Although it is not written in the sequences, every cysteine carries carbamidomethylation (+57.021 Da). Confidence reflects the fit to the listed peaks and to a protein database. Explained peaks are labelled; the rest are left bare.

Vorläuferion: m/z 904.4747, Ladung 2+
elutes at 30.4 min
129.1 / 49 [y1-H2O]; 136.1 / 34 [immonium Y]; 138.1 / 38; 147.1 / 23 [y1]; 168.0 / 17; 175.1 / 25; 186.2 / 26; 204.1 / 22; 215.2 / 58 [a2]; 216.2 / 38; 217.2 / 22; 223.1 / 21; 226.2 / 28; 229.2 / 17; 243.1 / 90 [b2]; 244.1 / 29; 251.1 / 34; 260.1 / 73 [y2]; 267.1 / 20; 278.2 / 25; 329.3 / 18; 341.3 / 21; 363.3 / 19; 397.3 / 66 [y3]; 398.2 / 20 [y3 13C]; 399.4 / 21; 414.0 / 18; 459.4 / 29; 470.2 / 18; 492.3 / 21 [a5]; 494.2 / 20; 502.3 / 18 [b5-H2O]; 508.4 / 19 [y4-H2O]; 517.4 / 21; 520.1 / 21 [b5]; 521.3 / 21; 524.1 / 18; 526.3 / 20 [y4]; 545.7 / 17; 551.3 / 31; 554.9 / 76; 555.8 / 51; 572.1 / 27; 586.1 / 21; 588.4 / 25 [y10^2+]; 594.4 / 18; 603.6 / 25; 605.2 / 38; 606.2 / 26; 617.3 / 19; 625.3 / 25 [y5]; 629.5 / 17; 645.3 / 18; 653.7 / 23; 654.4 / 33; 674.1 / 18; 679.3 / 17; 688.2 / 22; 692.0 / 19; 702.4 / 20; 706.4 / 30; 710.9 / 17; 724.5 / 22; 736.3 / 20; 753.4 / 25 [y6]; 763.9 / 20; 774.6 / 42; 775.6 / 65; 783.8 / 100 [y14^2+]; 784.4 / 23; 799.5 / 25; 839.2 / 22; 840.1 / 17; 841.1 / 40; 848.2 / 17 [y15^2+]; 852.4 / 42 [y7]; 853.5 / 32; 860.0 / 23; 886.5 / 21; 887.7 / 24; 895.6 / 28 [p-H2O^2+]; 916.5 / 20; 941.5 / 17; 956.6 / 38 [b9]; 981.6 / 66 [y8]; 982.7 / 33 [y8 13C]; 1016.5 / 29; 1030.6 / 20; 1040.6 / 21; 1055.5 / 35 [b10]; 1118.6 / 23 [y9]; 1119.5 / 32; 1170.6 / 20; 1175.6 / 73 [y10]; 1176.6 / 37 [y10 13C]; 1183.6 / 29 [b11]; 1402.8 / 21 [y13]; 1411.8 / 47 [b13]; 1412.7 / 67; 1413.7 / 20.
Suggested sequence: IEYGGLGHEVQVEHIK
ID confidence: 99%
Other possibilities: -
Modified residues: none | Formula: C81H126N22O25 | Monoisotopic mass: 1806.9264 Da | Precursor error: +4.6 ppm | Matched intensity: 39% | Residues the ladder does not order: none

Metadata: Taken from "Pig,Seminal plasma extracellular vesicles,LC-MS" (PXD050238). The sample was taken from Sus scrofa domesticus. The sample: strain: Yorkshire; material: seminal plasma extracellular vesicles; extract: ultracentrifugation-isolated vesicles, urea lysis, FASP trypsin digest. Digestion: trypsin. The peptide ions were fragmented by HCD; the mass spectrometer was Orbitrap Fusion. Fragments were measured at unit resolution, so match them within 0.5 m/z.